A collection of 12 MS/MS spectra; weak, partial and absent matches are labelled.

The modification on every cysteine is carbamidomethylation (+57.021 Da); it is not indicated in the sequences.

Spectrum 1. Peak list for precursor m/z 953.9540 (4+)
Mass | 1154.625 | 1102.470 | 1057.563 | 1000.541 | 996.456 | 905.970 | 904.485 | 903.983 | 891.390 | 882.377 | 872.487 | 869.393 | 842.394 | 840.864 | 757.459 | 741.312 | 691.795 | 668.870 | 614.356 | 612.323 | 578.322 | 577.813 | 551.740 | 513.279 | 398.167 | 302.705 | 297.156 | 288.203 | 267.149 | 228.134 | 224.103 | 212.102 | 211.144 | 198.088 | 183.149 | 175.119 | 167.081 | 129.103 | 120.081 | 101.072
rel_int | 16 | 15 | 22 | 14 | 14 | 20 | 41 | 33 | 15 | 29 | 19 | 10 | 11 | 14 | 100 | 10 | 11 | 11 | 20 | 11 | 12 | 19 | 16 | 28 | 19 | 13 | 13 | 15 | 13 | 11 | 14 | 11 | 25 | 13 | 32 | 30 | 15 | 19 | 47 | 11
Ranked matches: unidentified

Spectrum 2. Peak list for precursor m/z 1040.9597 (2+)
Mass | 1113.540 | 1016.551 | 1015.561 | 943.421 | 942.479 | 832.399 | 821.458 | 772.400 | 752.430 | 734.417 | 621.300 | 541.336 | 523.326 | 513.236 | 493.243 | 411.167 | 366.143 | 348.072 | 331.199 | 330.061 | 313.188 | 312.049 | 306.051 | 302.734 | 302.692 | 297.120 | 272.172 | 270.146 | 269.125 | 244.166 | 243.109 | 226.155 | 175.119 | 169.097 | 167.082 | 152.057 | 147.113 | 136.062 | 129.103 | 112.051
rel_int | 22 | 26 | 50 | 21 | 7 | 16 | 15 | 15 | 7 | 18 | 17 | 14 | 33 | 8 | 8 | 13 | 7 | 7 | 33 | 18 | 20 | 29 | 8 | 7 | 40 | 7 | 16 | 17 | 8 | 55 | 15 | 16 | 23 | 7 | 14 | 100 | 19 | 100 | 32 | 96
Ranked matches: not identified

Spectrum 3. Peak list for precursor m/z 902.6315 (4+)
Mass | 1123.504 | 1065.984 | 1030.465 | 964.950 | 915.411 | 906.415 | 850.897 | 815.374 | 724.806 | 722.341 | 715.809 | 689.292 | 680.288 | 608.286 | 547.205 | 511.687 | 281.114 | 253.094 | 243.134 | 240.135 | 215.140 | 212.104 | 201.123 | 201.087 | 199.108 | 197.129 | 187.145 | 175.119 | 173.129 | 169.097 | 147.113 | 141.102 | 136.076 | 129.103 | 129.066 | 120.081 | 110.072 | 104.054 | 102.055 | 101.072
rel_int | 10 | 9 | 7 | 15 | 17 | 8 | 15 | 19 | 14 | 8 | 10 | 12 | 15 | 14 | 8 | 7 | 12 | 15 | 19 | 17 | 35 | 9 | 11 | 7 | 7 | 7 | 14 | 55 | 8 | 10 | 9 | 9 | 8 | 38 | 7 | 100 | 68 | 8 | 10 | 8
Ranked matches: unknown

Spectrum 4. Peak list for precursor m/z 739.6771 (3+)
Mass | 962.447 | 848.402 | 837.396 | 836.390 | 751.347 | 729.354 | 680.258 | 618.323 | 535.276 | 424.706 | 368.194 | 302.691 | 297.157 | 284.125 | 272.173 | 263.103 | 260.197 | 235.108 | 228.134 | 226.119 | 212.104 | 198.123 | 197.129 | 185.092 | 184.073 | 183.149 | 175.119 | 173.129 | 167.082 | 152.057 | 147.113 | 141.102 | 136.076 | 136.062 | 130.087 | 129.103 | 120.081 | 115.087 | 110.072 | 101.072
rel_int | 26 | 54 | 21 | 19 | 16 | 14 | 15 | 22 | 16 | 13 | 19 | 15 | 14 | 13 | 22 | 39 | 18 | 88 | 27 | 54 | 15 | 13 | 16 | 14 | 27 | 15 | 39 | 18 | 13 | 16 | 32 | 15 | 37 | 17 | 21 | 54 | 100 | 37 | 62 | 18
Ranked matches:
  VQS(ph)AVDFSNLLNPSESTAEK isolated at M+1: 0.85
  VQSAVDFS(ph)NLLNPSESTAEK isolated at M+1: 0.10
Same sequence; the site is what is uncertain.
Elemental formula: C91H147N24O38P
Monoisotopic mass: 2215.0046 Da
Share of listed intensity explained: 40%
Fragment assignments under the best match: {"imm(Q)": 101.072, "imm(F)": 120.081, "y1-H2O": 129.103, "y1-NH3": 130.087, "y1": 147.113, "b2": 228.134, "b3-H3PO4": 297.157, "b4-H3PO4": 368.194, "y8^2": 424.706, "y5": 535.276, "b6": 680.258, "b7-H3PO4": 729.354, "y7": 751.347, "y8": 848.402, "y9": 962.447}

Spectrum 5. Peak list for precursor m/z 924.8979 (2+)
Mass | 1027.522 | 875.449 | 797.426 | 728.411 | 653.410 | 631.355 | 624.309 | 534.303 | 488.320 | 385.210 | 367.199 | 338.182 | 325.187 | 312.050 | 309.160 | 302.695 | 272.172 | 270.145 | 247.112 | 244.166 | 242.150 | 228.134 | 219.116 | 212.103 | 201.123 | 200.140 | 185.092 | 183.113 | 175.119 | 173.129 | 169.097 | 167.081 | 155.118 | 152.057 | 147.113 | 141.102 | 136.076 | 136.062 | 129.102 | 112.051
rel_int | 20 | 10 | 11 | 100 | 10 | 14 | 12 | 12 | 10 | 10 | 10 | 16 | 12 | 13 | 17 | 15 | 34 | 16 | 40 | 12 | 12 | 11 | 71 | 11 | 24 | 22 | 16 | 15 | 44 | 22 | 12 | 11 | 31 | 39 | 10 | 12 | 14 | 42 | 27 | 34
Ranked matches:
  M(ox)VSTGTMTES(ph)PPPVYR: 0.85
  MVSTGTM(ox)TES(ph)PPPVYR: 0.05
Same sequence; the site is what is uncertain.
Elemental formula: C75H122N19O29PS2
Monoisotopic mass: 1847.7835 Da
Share of listed intensity explained: 43%
Fragment assignments under the best match: {"imm(Y)": 136.076, "y1": 175.119, "b2-CH4SO": 183.113, "a2": 219.116, "b2": 247.112, "b3-CH4SO": 270.145, "y2": 338.182, "y4": 534.303, "y5": 631.355, "y6": 728.411, "y7-H3PO4": 797.426, "y9-H3PO4": 1027.522}

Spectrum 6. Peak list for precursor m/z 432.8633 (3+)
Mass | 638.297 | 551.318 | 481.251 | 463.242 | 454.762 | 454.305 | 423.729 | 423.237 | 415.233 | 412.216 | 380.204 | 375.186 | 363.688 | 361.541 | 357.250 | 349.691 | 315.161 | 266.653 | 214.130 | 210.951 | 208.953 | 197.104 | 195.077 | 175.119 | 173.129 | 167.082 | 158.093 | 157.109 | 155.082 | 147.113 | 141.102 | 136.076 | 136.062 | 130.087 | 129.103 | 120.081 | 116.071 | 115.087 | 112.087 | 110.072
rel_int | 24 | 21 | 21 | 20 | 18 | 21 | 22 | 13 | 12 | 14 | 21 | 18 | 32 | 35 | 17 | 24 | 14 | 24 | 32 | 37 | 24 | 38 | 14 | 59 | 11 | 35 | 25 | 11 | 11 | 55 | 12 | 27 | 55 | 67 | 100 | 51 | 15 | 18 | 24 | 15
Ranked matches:
  GRPST(ph)PS(ph)PPLK: 0.55
  GRPS(ph)TPS(ph)PPLK: 0.45
Same sequence; the site is what is uncertain.
Fragment assignments under the best match: {"imm(R-NH3)": 112.087, "y1-H2O": 129.103, "y1-NH3": 130.087, "y1": 147.113, "b2-NH3": 197.104, "b2": 214.130, "y3": 357.250, "b4-H2O": 380.204, "y4": 454.305, "b5-H3PO4": 481.251}

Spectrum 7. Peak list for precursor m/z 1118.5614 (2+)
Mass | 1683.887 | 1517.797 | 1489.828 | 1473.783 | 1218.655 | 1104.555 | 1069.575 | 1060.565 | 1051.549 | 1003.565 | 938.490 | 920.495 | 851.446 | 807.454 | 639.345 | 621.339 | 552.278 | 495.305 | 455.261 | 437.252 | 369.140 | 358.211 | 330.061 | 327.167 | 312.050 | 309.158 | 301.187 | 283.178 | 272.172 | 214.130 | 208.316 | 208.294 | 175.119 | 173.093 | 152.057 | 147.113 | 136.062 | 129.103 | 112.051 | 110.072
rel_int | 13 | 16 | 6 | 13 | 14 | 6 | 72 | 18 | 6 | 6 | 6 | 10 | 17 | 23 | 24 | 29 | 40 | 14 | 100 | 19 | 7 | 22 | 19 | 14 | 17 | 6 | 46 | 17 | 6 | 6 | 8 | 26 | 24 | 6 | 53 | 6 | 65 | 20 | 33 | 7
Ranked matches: no peptide assigned

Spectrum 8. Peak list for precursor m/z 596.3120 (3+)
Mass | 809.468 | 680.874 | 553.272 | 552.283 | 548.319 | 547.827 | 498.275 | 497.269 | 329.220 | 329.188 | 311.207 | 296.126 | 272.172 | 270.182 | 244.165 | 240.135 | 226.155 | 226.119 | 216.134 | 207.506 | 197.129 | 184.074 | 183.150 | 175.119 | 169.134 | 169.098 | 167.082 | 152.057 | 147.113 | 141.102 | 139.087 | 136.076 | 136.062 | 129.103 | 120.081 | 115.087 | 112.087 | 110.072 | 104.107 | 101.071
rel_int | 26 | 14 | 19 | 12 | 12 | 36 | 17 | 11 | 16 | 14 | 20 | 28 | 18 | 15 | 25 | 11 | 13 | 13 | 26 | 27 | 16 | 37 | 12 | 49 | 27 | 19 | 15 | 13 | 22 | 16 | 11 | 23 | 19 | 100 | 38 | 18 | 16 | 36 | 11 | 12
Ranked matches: unassigned

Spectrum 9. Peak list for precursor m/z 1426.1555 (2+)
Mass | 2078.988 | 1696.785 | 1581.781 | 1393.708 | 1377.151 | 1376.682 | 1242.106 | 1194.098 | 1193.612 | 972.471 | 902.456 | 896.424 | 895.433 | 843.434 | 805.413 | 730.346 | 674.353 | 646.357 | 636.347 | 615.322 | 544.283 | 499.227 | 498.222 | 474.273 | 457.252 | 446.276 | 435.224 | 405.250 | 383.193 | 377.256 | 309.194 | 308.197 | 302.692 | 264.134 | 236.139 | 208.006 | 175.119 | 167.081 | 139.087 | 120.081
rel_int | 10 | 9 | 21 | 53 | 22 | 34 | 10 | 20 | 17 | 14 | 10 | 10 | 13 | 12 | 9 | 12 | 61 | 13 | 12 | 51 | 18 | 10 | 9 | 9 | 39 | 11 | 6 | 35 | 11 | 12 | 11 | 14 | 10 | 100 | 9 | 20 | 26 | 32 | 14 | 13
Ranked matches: no peptide assigned

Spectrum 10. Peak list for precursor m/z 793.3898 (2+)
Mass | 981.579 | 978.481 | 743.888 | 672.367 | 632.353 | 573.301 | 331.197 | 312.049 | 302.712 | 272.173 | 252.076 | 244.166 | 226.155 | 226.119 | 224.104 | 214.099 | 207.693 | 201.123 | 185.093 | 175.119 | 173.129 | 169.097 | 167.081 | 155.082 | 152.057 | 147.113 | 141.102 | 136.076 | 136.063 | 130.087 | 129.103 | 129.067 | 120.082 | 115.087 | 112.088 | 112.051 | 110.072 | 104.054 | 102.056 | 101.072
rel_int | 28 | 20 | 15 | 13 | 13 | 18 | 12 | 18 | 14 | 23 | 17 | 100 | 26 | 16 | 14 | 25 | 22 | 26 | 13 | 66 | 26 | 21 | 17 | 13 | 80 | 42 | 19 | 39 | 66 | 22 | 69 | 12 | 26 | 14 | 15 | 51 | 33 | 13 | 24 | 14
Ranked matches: no confident match

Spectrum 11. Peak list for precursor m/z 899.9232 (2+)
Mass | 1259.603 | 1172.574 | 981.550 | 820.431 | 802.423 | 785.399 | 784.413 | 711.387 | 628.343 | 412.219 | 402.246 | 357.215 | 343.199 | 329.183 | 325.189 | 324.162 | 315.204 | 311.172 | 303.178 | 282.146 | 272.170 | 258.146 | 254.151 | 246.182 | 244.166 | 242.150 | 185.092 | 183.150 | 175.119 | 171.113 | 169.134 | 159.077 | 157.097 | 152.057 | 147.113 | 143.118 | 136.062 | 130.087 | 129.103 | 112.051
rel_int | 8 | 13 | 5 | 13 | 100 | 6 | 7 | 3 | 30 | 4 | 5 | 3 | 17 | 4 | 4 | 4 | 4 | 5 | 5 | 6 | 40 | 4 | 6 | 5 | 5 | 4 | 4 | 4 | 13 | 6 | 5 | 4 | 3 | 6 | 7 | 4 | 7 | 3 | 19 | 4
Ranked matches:
  TGIAVSPSGGYT(ph)PEVQR: 0.85
  TGIAVSPS(ph)GGYTPEVQR: 0.05
  TGIAVS(ph)PSGGYTPEVQR: 0.05
Same sequence; the site is what is uncertain.
Elemental formula: C74H120N21O29P
Monoisotopic mass: 1797.8298 Da
Share of listed intensity explained: 32%
Fragment assignments under the best match: {"b2": 159.077, "y1": 175.119, "GIA internal": 242.150, "a3": 244.166, "b3-H2O": 254.151, "AVS internal": 258.146, "y2": 303.178, "a4": 315.204, "b4-H2O": 325.189, "b4": 343.199, "y3": 402.246, "y5": 628.343, "y6-H3PO4": 711.387, "y11-H3PO4": 1172.574, "y12-H3PO4": 1259.603}

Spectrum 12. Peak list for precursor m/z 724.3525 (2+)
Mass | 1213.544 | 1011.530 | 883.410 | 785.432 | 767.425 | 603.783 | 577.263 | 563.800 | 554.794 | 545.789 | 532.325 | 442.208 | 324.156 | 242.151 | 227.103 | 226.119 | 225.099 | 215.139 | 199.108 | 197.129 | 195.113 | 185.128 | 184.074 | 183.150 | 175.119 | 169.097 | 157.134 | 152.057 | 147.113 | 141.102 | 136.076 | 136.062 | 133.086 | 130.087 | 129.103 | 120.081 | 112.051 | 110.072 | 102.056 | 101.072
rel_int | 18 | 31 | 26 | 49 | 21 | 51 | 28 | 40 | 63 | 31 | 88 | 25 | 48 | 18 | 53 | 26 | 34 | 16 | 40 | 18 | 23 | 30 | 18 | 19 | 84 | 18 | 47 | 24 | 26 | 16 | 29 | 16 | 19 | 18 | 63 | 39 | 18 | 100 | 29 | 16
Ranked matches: not identified

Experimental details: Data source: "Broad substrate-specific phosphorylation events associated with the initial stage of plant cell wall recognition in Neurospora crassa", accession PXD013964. In terms of species, the sample is from Neurospora crassa. Data were collected on Q Exactive.